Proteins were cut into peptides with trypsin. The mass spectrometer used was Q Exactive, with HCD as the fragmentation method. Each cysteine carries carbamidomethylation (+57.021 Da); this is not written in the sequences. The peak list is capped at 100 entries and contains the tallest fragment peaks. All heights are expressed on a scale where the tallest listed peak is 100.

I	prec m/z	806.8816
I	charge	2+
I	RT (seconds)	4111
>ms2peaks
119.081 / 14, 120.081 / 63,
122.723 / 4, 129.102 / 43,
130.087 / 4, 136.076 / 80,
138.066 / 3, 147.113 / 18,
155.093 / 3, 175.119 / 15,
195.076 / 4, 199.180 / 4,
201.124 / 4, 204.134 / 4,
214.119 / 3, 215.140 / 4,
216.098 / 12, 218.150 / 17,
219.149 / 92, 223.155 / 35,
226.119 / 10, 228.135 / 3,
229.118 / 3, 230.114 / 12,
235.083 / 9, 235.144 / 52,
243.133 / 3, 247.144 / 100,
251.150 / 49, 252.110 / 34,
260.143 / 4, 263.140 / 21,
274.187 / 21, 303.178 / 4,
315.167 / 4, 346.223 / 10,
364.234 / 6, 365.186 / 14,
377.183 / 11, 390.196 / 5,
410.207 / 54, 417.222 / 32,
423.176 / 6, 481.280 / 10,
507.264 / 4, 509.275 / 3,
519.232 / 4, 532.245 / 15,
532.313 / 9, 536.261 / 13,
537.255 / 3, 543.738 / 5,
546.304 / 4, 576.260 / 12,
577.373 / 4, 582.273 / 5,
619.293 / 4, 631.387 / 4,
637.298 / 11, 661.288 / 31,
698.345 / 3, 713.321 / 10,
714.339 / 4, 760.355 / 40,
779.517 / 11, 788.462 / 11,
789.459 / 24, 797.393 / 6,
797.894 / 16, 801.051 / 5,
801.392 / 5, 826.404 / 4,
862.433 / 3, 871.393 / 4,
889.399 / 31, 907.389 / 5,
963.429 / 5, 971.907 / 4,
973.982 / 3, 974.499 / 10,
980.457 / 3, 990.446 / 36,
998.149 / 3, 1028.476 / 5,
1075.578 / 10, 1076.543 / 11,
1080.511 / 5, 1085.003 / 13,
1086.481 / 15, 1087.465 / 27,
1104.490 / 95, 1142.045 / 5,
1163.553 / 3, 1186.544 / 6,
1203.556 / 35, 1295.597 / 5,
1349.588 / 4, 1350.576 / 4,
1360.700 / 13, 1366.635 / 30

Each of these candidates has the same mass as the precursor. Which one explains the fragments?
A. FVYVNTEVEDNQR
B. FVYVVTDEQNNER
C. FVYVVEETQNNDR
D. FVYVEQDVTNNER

Option A.

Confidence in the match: confident, 99%
Peak annotations: 175.12 is y1, 303.18 is y2, 417.22 is y3, 532.25 is y4, 661.29 is y5, 760.36 is y6, 889.40 is y7, 990.45 is y8, 1104.49 is y9, 1203.56 is y10, 1366.64 is y11, 247.14 is b2, 410.21 is b3, 509.28 is b4, 871.39 is y7-H2O, 1086.48 is y9-H2O, 1087.47 is y9-NH3, 543.74 is y9-H2O²⁺, 1186.54 is y10-NH3, 1349.59 is y11-NH3, 219.15 is a2, 481.28 is a4, 201.12 is internal EV-CO, 214.12 is internal VN, 216.10 is internal NT, 229.12 is internal EV, 235.14 is internal VY-CO, 263.14 is internal VY, 315.17 is internal VNT, 377.18 is internal YVN, 120.08 is imm F, 136.08 is imm Y